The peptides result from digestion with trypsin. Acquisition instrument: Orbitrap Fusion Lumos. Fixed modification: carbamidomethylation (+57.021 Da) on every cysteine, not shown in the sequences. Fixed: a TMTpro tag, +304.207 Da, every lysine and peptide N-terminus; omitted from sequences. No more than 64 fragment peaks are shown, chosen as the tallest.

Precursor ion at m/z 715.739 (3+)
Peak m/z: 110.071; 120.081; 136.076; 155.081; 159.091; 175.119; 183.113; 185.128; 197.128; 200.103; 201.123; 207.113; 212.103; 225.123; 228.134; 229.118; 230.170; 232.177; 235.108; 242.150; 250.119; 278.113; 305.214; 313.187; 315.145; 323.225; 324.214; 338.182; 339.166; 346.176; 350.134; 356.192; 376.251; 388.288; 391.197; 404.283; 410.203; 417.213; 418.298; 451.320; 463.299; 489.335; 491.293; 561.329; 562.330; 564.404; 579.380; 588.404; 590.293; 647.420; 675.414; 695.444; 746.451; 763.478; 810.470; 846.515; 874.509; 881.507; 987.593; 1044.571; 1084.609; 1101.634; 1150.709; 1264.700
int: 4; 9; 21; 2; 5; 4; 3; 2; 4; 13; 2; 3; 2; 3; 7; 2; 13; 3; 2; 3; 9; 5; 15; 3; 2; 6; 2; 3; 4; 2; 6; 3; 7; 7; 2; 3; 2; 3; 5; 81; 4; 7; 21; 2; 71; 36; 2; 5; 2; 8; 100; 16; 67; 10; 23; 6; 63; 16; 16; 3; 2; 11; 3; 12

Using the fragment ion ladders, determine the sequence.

Precursor neutral mass is 2144.195 Da (m/z 715.739, charge state 3+).

Start at 19.018 (water plus a proton) and follow the y series from the C-terminus:
y1 451.320: +432.302 = K(+304.21)
y2 564.404: +113.084 = L/I
y3 695.444: +131.040 = M
y4 810.470: +115.026 = D
y5 881.507: +71.037 = A
y6 1044.571: +163.064 = Y
From the last y ion to the whole peptide (MH+): 1100.63 = an open gap

Take a proton (1.007) as the start and read the b series from the N-terminus:
b1 491.293: +490.286 = W with the terminal +304.21
b2 562.330: +71.037 = A
b3 675.414: +113.084 = L/I
b4 746.451: +71.037 = A
b5 874.509: +128.058 = Q
b6 987.593: +113.084 = L/I
b7 1101.634: +114.041 = N
b8 1264.700: +163.066 = Y

The spectrum is assigned to WAIAQLNYADMLK, calculated mass 2144.195 Da. These steps cannot tell L from I.

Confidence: near certain, 99%
Explained peaks: 451.320 y1, 564.404 y2, 695.444 y3, 810.470 y4, 881.507 y5, 1044.571 y6, 491.293 b1, 562.330 b2, 675.414 b3, 746.451 b4, 874.509 b5, 987.593 b6, 1101.634 b7, 1264.700 b8, 1084.609 b7-NH3, 463.299 a1, 647.420 a3, 846.515 a5, 185.128 internal AI, 200.103 internal AQ, 207.113 internal YA-CO, 228.134 internal LN, 235.108 internal YA, 242.150 internal QL, 250.119 internal NY-CO, 278.113 internal NY, 313.187 internal IAQ, 350.134 internal YAD, 356.192 internal QLN, 391.197 internal LNY, 136.076 imm Y, 159.091 imm W, 305.214 tag ion